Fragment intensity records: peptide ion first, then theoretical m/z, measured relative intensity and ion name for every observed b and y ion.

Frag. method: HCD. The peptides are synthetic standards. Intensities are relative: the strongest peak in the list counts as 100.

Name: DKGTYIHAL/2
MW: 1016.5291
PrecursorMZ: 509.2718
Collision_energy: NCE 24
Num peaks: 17
132.102 7 y1+
203.139 22 y2+
244.129 38 b2+
283.134 4 b5++
301.151 6 b3+
340.198 28 y3+
402.198 8 b4+
408.206 70 b7++
443.725 93 b8++
451.758 60 y8++
565.262 6 b5+
616.345 13 y5+
678.346 15 b6+
717.393 11 y6+
774.414 100 y7+
815.405 20 b7+
886.442 3 b8+

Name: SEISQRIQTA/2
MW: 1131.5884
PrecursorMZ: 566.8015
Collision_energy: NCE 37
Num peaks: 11
191.103 15 y2+
217.082 69 b2+
330.166 5 b3+
417.198 2 b4+
588.346 9 y5+
701.358 16 b6+
716.405 18 y6+
803.437 100 y7+
814.442 6 b7+
916.521 51 y8+
942.500 10 b8+

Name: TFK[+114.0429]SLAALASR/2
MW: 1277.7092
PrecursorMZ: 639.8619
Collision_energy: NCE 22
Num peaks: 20
175.119 6 y1+
249.123 9 b2+
262.151 10 y2+
333.188 19 y3+
446.272 14 y4+
491.261 53 b3+
515.804 100 y9++
517.309 19 y5+
578.293 9 b4+
588.346 29 y6+
589.338 16 y10++
691.377 13 b5+
701.430 19 y7+
762.414 14 b6+
788.462 77 y8+
833.452 10 b7+
946.536 13 b8+
1017.573 9 b9+
1030.600 21 y9+
1104.605 3 b10+

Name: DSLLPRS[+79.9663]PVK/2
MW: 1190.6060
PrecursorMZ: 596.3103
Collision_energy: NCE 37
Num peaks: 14
147.113 100 y1+
203.066 72 b2+
246.181 7 y2+
316.150 69 b3+
343.234 29 y3+
382.197 21 y6++
429.234 7 b4+
438.739 9 y7++
538.797 6 y9++
682.388 9 b6+
763.386 81 y6+
849.387 7 b7+
876.470 16 y7+
1045.508 12 b9+

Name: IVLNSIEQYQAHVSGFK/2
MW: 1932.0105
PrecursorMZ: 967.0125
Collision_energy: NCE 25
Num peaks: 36
147.113 9 y1+
213.160 46 b2+
294.181 7 y2+
326.244 17 b3+
351.203 20 y3+
438.235 51 y4+
440.287 15 b4+
527.319 27 b5+
537.303 26 y5+
640.403 13 b6+
674.362 37 y6+
703.857 7 y12++
745.399 34 y7+
747.373 12 y13++
769.445 11 b7+
804.394 45 y14++
860.936 100 y15++
873.458 32 y8+
893.960 5 b16++
897.504 11 b8+
910.471 11 y16++
1036.521 45 y9+
1060.567 7 b9+
1164.580 37 y10+
1188.626 6 b10+
1259.663 7 b11+
1293.622 85 y11+
1396.722 8 b12+
1406.706 22 y12+
1493.738 27 y13+
1495.790 19 b13+
1582.822 8 b14+
1607.781 22 y14+
1639.844 3 b15+
1720.865 10 y15+
1786.912 3 b16+

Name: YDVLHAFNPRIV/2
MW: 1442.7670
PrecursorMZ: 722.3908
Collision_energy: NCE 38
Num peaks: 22
231.170 1 y2+
279.098 79 b2+
350.177 5 b6++
378.166 35 b3+
387.271 2 y3+
477.269 42 y8++
484.324 31 y4+
491.250 2 b4+
533.811 5 y9++
598.367 16 y5+
607.309 2 b10++
628.309 8 b5+
640.859 2 y11++
699.346 6 b6+
745.436 53 y6+
816.473 100 y7+
846.414 2 b7+
953.532 70 y8+
960.457 2 b8+
1066.616 20 y9+
1165.684 4 y10+
1280.711 2 y11+

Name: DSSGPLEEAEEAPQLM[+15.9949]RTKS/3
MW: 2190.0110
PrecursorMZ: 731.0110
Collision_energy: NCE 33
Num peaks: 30
106.050 4 y1+
203.066 63 b2+
234.145 8 y2+
290.098 4 b3+
335.193 7 y3+
347.120 11 b4+
376.210 2 y6++
440.239 4 y7++
444.173 3 b5+
488.766 81 y8++
491.294 19 y4+
524.284 26 y9++
557.257 3 b6+
588.806 14 y10++
638.329 19 y5+
653.327 20 y11++
688.846 44 y12++
751.413 23 y6+
753.367 60 y13++
817.888 93 y14++
874.430 40 y15++
879.472 11 y7+
922.957 54 y16++
951.467 35 y17++
976.524 100 y8+
994.983 21 y18++
1047.562 32 y9+
1176.604 15 y10+
1305.647 8 y11+
1376.684 4 y12+

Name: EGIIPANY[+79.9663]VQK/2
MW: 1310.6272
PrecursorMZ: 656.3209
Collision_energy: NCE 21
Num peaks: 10
147.113 1 y1+
187.071 2 b2+
300.155 34 b3+
413.239 24 b4+
450.205 26 y7++
506.747 17 y8++
731.312 1 y5+
802.349 2 y6+
899.402 100 y7+
1012.486 9 y8+

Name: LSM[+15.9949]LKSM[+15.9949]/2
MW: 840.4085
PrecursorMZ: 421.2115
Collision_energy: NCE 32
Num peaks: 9
166.053 18 y1+
201.123 26 b2+
253.085 48 y2+
348.159 30 b3+
364.669 28 y6++
381.180 76 y3+
494.264 92 y4+
641.300 53 y5+
728.332 100 y6+